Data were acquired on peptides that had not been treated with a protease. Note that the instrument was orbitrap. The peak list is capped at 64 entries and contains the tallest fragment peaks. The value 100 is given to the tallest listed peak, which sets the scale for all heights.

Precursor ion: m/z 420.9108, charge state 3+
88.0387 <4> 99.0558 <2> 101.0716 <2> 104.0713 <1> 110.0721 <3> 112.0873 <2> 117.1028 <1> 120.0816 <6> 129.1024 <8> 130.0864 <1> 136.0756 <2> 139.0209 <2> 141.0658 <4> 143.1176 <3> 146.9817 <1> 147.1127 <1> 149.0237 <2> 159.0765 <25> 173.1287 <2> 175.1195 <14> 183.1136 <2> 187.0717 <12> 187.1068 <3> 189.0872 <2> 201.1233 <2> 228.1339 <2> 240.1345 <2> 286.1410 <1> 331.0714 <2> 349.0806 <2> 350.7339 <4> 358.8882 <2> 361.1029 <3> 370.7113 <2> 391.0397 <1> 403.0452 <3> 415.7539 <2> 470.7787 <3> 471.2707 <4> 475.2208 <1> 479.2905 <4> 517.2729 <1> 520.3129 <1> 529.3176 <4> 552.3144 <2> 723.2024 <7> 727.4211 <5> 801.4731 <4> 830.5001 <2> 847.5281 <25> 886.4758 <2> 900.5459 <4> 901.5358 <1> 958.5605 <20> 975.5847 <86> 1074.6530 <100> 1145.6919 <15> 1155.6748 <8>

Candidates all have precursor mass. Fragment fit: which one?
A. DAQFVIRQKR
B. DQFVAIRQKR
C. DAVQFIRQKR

C. The counts of b and y ions that match are 5 for A, 3 for B and 8 for C.

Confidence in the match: confident
Annotation: 88.04 a1; 101.07 imm. Q; 112.09 imm. R-17; 120.08 imm. F; 159.08 a2; 175.12 y1; 187.07 b2; 228.13 int(VQ); 286.14 b3; 350.73 y5(2+); 358.89 y8(3+); 415.75 y6-17(2+); 529.32 y8-17(2+); 830.50 y6-17; 847.53 y6; 958.56 y7-17; 975.58 y7; 1074.65 y8; 1145.69 y9